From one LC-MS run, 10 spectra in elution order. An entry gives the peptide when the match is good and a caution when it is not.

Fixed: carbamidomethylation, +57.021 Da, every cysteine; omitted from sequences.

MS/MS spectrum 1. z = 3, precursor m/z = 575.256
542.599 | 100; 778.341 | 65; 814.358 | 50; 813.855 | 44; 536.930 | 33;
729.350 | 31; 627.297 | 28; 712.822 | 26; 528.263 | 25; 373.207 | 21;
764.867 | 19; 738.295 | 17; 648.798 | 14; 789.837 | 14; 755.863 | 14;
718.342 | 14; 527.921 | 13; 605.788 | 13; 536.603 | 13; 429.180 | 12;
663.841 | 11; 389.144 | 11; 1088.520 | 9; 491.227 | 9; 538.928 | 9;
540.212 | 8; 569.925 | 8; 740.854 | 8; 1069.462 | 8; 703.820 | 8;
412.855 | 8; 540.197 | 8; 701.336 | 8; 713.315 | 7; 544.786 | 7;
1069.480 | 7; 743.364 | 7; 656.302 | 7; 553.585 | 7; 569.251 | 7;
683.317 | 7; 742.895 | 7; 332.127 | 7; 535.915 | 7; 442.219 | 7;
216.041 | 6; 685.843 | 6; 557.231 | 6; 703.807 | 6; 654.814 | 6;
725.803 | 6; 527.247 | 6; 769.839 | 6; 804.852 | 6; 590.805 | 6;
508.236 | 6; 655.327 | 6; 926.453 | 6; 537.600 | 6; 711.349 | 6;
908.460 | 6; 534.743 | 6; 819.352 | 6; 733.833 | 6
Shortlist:
1. PAMEQVSSRPTS(+79.97)PEK: 75%
2. PAMEQVSSRPT(+79.97)SPEK: 10%
3. PAMEQVSS(+79.97)RPTSPEK: 10%
Organism: Homo sapiens
Ions assigned, assuming the first:
int AME 332.127
y3 373.207
b4 429.180
y8++ 491.227
y9++ 534.743
y4 540.212
precursor-H3PO4+++ 542.599
b5 557.231
precursor-H2O+++ 569.251
b12-H3PO4++ 627.297
b6 656.302
y12-H3PO4++ 663.841
y12-H2O++ 703.820
y12++ 712.822
y13-H3PO4++ 729.350
y6 738.295
y14-H3PO4++ 764.867
y13-NH3++ 769.839
y13++ 778.341
y14-H2O++ 804.852
y14++ 813.855
y14++ 13C 814.358

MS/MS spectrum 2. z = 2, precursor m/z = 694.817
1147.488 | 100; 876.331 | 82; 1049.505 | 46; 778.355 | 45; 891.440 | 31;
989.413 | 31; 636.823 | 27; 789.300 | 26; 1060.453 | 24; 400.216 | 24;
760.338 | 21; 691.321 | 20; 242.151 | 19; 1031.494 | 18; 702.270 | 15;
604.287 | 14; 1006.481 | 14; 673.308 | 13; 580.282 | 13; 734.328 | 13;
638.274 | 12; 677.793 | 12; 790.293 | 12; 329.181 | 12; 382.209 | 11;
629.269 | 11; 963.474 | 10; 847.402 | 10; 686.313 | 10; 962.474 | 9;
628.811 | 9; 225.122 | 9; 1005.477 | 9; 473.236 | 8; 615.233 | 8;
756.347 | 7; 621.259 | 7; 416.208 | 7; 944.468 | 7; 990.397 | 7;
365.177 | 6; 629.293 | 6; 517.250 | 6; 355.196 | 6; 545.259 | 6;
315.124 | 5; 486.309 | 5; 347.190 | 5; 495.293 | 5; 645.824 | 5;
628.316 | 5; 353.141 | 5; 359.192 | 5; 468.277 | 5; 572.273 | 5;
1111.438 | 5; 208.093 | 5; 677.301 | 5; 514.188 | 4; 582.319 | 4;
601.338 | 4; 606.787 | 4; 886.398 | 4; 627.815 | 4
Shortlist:
1. LQSALSSSTS(+79.97)AEK: 98%
Elemental formula: C53H94N15O26P; Intensity explained: 67%; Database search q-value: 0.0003; Organism: Homo sapiens; Termini: one end was not made by the enzyme
Ions assigned:
b2-NH3 225.122
b2 242.151
b3 329.181
y3 347.190
int SALS 359.192
b4-H2O 382.209
b4 400.216
y4-H3PO4 416.208
b5-H2O 495.293
y4 514.188
b6-H2O 582.319
y6-H3PO4 604.287
y5 615.233
y12-H2O++ 629.269
y12++ 638.274
precursor-H3PO4++ 645.824
y7-H3PO4 691.321
y6 702.270
y8-H3PO4 778.355
y7 789.300
y8 876.331
y9-H3PO4 891.440
b10-H3PO4 944.468
y10-H3PO4 962.474
y10-H3PO4 13C 963.474
y9 989.413
y11-H3PO4 1049.505
y10 1060.453
y11 1147.488

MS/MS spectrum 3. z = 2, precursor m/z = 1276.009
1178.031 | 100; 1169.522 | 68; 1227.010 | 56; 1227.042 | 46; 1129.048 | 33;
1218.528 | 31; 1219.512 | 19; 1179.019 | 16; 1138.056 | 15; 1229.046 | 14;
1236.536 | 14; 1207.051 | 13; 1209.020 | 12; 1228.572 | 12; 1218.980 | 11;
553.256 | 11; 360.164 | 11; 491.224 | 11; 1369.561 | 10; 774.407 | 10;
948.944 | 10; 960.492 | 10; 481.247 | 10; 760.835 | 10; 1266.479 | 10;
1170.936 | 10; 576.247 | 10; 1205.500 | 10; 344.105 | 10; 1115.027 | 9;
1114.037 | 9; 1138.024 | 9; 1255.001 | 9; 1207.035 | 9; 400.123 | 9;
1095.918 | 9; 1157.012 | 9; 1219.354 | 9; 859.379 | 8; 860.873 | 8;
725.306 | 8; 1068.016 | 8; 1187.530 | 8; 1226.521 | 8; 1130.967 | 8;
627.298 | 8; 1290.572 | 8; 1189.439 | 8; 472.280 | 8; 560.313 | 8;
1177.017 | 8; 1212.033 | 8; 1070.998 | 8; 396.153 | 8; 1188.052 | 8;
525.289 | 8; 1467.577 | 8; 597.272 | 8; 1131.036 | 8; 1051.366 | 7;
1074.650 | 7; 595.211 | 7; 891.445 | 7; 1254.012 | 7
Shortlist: not identified

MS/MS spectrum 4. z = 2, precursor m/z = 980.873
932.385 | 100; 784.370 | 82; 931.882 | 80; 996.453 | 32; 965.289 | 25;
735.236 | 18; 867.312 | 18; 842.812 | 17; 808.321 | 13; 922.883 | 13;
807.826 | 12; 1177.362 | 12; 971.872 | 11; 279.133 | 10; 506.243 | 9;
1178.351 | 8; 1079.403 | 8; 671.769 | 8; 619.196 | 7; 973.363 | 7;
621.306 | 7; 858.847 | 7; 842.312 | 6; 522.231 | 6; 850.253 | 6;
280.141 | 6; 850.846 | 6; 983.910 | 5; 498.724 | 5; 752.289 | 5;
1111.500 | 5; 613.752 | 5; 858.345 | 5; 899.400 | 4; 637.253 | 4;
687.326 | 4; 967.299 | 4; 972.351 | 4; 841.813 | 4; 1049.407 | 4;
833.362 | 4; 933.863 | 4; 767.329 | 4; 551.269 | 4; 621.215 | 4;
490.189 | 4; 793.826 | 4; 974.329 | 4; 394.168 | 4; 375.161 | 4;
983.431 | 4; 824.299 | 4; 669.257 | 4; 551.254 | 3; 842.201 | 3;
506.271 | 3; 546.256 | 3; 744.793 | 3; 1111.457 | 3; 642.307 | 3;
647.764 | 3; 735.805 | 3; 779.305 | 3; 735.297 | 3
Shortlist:
1. FTGS(+79.97)FDDDPDPHRDPY: 98%
Elemental formula: C83H110N21O33P; Intensity explained: 77%; Organism: Homo sapiens; Termini: one end was not made by the enzyme
Ions assigned:
y2 279.133
b4-H3PO4 375.161
y3 394.168
y8++ 498.724
int DPHR 506.243
b5-H3PO4 522.231
y10++ 613.752
b6-H3PO4 637.253
y5 687.326
b6 735.236
b13-H3PO4++ 735.297
y12-H2O++ 735.805
y12++ 744.793
b7-H3PO4 752.289
y13-H3PO4++ 779.305
y6 784.370
y14-H3PO4++ 807.826
y14-H3PO4++ 13C 808.321
b14++ 841.813
b14++ 13C 842.312
b7 850.253
y15-H3PO4++ 858.345
y15-H3PO4++ 13C 858.847
b8-H3PO4 867.312
y7 899.400
precursor-H3PO4++ 931.882
precursor-H3PO4++ 13C 932.385
b8 965.289
precursor-H2O++ 971.872
precursor-NH3++ 972.351
y8 996.453
b10-H3PO4 1079.403
y9 1111.500
b10 1177.362

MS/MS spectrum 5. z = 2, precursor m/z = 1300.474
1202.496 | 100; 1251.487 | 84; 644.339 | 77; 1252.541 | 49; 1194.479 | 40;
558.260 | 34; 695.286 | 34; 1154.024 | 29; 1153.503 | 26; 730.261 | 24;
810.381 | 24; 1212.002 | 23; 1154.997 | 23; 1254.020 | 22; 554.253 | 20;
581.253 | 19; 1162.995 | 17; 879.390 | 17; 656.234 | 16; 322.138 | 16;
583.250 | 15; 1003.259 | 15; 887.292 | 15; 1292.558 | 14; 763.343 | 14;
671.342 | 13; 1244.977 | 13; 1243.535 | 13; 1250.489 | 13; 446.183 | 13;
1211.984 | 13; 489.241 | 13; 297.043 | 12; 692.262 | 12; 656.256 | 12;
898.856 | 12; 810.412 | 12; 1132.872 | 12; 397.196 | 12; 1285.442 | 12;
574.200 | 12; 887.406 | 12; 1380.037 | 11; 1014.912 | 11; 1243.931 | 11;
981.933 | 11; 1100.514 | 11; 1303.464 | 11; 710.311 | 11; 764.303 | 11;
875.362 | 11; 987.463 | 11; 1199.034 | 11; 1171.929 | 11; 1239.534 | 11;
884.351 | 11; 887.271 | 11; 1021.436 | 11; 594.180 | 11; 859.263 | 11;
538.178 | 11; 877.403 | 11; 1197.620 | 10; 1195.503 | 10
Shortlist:
1. DLDTHQVS(+79.97)DDLS(+79.97)ETDIS(+79.97)NEAR: 35%
2. DLDTHQVSDDLS(+79.97)ET(+79.97)DIS(+79.97)NEAR: 30%
3. DLDTHQVS(+79.97)DDLSET(+79.97)DIS(+79.97)NEAR: 5%
Ions assigned, assuming the first:
y4 489.241
y5-H3PO4 558.260
y5 656.234
y6-H3PO4 671.342
b6 710.311
y7 884.351
y14-H2O++ 887.292
y8-H3PO4 887.406
precursor-H3PO4++ 1251.487

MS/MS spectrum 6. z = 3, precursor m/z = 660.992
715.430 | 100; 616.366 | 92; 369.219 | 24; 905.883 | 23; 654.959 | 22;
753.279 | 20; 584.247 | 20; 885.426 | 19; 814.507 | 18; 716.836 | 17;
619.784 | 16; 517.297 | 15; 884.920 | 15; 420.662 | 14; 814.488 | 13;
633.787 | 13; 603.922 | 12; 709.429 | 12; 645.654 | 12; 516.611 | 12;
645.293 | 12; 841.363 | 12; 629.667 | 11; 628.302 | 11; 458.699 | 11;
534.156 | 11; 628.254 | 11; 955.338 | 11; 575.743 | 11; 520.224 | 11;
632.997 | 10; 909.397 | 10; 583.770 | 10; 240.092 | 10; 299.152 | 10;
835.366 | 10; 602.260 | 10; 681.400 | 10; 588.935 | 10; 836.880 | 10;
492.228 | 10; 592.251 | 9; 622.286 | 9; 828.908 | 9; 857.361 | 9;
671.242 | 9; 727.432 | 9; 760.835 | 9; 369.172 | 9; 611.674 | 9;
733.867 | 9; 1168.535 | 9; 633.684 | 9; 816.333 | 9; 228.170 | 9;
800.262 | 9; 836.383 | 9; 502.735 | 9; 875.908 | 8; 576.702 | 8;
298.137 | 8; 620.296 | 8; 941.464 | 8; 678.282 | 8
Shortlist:
1. IVVKDS(+79.97)AGDSDVVVQELK: 50%
2. IVVKDSAGDS(+79.97)DVVVQELK: 30%
Ions assigned, assuming the first:
y4 517.297
b11-NH3++ 575.743
b11++ 584.247
y5 616.366
b12++ 633.787
y6 715.430
y7 814.507
y16-H2O++ 875.908
y16++ 884.920
y16++ 13C 885.426

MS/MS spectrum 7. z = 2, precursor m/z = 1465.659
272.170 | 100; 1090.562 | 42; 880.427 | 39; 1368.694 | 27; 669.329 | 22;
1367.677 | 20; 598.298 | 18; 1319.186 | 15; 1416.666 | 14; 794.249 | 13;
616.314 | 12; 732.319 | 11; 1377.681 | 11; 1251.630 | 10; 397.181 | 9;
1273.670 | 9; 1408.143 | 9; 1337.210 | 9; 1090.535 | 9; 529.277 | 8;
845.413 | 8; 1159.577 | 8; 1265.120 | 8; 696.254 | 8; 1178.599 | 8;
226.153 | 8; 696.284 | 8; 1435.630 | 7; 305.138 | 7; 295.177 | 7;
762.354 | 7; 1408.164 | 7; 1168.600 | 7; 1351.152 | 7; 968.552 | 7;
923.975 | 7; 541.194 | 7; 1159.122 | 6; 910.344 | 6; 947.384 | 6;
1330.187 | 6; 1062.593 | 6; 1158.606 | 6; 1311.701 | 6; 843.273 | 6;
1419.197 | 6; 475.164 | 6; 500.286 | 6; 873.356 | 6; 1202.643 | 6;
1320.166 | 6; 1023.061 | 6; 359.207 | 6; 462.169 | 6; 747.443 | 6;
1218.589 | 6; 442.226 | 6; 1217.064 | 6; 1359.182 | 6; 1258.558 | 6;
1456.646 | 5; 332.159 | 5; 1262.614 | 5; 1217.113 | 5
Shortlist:
1. S(+79.97)FSPKS(+79.97)PLELGEKLS(+79.97)PLPGGPGAGDPR: 60%
2. SFS(+79.97)PKS(+79.97)PLELGEKLS(+79.97)PLPGGPGAGDPR: 20%
3. S(+79.97)FS(+79.97)PKSPLELGEKLS(+79.97)PLPGGPGAGDPR: 10%
Organism: Homo sapiens
Ions assigned, assuming the first:
y2 272.170
int FSP 332.159
b5-H3PO4 529.277
y7 669.329
b6 794.249
y10 880.427
y12 1090.562
y13-H3PO4 1159.577
y24++ 1265.120
precursor-H3PO4++ 1416.666
precursor-H2O++ 1456.646

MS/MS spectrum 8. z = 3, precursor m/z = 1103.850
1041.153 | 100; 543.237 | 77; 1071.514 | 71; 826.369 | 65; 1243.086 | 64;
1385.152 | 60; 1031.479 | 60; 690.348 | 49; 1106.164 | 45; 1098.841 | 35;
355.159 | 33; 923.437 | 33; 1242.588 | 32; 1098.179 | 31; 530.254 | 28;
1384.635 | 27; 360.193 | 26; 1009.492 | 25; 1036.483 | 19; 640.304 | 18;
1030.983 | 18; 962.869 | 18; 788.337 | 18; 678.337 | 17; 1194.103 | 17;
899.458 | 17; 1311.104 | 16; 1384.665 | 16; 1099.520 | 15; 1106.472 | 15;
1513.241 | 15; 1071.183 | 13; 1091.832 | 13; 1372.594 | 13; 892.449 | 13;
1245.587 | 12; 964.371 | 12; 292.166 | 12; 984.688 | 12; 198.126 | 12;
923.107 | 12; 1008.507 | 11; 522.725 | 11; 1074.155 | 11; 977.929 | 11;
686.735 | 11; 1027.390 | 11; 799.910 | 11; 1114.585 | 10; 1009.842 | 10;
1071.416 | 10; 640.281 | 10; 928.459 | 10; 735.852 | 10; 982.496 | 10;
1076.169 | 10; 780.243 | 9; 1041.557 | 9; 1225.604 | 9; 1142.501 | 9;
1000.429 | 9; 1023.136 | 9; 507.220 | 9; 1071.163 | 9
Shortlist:
1. STPQEPWPGPTAPS(+79.97)PTSRPPWAVDPAFAER: 25%
2. STPQEPWPGPTAPSPT(+79.97)SRPPWAVDPAFAER: 5%
Ions assigned, assuming the first:
int PQE 355.159
b5 543.237
b6 640.304
y12++ 678.337
y6 690.348
y14++ 799.910
b7 826.369
b8 923.437
b18++ 977.929
y18++ 1030.983
y28+++ 1041.153
precursor-H3PO4+++ 1071.183
precursor-NH3+++ 1098.179
y23++ 1242.588
y23++ 13C 1243.086

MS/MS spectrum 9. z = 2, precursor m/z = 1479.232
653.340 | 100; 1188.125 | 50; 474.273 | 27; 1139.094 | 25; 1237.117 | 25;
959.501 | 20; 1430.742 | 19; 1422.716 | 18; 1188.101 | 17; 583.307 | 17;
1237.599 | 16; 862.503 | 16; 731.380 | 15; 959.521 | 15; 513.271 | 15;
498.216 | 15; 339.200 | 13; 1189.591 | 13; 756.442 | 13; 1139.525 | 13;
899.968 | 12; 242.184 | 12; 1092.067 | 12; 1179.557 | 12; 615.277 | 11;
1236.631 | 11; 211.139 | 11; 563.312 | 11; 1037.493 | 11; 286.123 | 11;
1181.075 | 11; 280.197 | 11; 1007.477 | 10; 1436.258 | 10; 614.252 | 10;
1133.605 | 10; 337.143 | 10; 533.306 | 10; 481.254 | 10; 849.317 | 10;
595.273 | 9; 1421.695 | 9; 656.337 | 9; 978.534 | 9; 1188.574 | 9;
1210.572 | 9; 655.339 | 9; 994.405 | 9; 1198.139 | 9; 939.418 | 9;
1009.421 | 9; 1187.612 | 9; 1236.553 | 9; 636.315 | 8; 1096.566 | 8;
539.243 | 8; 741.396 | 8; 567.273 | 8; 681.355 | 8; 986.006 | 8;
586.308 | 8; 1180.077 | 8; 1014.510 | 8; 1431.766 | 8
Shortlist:
1. IKDEPPPLS(+79.97)PAPLTPATPSSLDPFFSR: 50%
2. IKDEPPPLSPAPLT(+79.97)PATPSSLDPFFSR: 25%
3. IKDEPPPLSPAPLTPATPS(+79.97)SLDPFFSR: 5%
Ions assigned, assuming the first:
b2 242.184
b3-H2O 339.200
b5 583.307
y5-NH3 636.315
y5 653.340
b9-H3PO4 959.521
y9-H2O 1037.493
y22-H3PO4++ 1139.094
y22-NH3++ 1179.557
y23-H3PO4++ 1187.612
y22++ 1188.101
y23++ 1236.631
y13 1421.695
y26++ 1422.716

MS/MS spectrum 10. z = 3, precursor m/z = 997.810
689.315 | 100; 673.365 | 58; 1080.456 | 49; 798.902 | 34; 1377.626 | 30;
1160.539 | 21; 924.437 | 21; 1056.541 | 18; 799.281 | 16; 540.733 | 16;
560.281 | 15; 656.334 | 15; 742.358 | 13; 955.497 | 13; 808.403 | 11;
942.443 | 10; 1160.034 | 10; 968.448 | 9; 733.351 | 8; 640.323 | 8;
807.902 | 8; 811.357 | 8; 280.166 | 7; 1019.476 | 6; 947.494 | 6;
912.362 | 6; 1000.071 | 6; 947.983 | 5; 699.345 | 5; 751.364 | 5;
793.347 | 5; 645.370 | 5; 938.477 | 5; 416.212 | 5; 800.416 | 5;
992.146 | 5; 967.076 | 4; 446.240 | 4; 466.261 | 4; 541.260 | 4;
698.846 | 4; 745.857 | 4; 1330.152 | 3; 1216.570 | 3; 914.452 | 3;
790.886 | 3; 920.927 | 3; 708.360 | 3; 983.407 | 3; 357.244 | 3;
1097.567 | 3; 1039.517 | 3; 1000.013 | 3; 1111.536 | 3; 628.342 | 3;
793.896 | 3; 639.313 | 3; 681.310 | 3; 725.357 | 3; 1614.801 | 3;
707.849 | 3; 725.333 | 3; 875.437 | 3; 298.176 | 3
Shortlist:
1. FNALNLPGQTPSSSSIPSLPALS(+79.97)ESPN(+0.98)GK: 65%
Ions assigned:
int SIP-H2O 280.166
int SIP 298.176
y4 416.212
b4 446.240
int PSLPA 466.261
y10++ 540.733
b5 560.281
y13-H3PO4++ 640.323
a6 645.370
b6-NH3 656.334
b6 673.365
y13++ 689.315
y14++ 745.857
y7 799.281
y8 912.362
b9-NH3 938.477
b9 955.497
y19++ 968.448
y9 983.407
precursor-NH3+++ 992.146
b10-NH3 1039.517
b10 1056.541
y10 1080.456
y23++ 1160.034
y23++ 13C 1160.539
y24++ 1216.570
y26++ 1330.152
y13 1377.626
b16 1614.801

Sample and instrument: The sample was obtained from Homo sapiens. The proteins had been digested by trypsin. Spectra were acquired on autoflex.